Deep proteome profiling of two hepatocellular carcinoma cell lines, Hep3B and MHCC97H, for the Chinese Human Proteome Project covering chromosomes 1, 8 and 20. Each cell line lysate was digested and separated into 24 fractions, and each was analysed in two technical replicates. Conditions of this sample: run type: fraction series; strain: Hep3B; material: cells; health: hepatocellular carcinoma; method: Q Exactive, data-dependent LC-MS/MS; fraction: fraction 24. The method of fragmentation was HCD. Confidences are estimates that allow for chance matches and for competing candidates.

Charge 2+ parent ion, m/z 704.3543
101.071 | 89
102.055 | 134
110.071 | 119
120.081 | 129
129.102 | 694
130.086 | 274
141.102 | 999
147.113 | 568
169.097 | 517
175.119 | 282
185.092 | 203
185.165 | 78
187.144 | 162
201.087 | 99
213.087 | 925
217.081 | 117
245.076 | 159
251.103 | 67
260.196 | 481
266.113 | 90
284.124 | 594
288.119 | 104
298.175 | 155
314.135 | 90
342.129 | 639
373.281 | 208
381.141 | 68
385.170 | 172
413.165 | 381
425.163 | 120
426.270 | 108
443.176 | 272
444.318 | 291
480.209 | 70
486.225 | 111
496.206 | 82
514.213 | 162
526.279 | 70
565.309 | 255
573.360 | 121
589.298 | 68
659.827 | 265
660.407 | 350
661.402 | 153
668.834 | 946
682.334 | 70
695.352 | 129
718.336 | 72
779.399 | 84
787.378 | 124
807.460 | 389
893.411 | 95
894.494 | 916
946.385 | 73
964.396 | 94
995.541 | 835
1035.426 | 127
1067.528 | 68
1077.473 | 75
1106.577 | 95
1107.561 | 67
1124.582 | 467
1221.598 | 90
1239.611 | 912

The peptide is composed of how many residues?
A total of 13 residues.

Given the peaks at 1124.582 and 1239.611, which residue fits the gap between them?
The spacing comes out at 115.029. That corresponds to aspartate (D), residue mass 115.027.

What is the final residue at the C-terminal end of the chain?
Lysine (K)

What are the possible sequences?
APDETSFSEALLK - confident

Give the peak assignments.
y(1) +K = 147.113 | y(2) +L = 260.196 | y(3) +L = 373.281 | y(4) +A = 444.318 | y(5) +E = 573.360 | y(7) +FS = 807.460 | y(8) +S = 894.494 | y(9) +T = 995.541 | y(10) +E = 1124.582 | y(11) +D = 1239.611 | y(12)(2+) +P = 668.834 | b(2) +AP = 169.097 | b(3) +D = 284.124 | b(4) +E = 413.165 | b(5) +T = 514.213 | b(9) = 964.396 | b(10) +A = 1035.426 | y(1)-H2O = 129.102 | y(1)-NH3 = 130.086 | y(10)-H2O = 1106.577 | y(10)-NH3 = 1107.561 | y(11)-H2O = 1221.598 | y(12)-H2O(2+) = 659.827 | b(3)-H2O = 266.113 | b(5)-H2O = 496.206 | b(9)-H2O = 946.385 | a(2) = 141.102 | a(4) = 385.170 | prec-H2O(2+) = 695.352 | int PD-CO = 185.092 | int EA = 201.087 | int PD = 213.087 | int SE = 217.081 | int DE = 245.076 | int SEA = 288.119 | int PDE = 342.129 | int PDET = 443.176 | E immonium = 102.055 | F immonium = 120.081